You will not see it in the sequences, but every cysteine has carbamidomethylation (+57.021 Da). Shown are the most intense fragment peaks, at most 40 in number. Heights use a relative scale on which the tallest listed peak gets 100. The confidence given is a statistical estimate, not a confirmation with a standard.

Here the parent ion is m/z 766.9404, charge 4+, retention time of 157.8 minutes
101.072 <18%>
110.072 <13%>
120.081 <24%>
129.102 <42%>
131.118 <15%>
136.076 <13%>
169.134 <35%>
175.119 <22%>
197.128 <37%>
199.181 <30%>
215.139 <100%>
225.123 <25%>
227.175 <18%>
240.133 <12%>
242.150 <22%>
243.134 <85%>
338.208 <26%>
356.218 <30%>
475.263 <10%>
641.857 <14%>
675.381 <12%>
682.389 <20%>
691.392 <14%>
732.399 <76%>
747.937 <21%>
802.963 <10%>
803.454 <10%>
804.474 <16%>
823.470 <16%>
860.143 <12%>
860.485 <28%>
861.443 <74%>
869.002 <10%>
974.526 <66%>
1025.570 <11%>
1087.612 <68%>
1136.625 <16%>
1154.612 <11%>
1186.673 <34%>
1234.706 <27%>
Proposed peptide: ELLLQPVTISRNEKEKVLIEGSINSVR - probable
Molecular formula: C134H234N38O43; Calculated mass: 3063.7292 Da; Precursor error: +1.1 ppm; Bond coverage: 12 of 26; Protein match: Actin-related protein 2/3 complex subunit 4 (ARPC4, P59998); Neutral mass: 3063.732 Da
Assignments: imm. Q = 101.07, int PV-CO = 169.13, y1 = 175.12, int PV = 197.13, int LL-CO = 199.18, a2 = 215.14, b2-H2O = 225.12, int LL = 227.18, int LQ = 242.15, b2 = 243.13, b3-H2O = 338.21, b3 = 356.22, y4 = 475.26, y6 = 675.38, y7 = 732.40, y22 3+ = 823.47, y8 = 861.44, y9 = 974.53, y10 = 1087.61, y20 2+ = 1136.63, y11 = 1186.67, y22 2+ = 1234.71

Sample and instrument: The sample comes from Homo sapiens. Sample details: material: peripheral blood mononuclear cells; treatment: inflammatory stimulation; extract: cytoplasmic protein fraction; method: Q Exactive, shotgun LC-MS/MS. Protein cleavage by trypsin. Spectra were acquired by HCD fragmentation.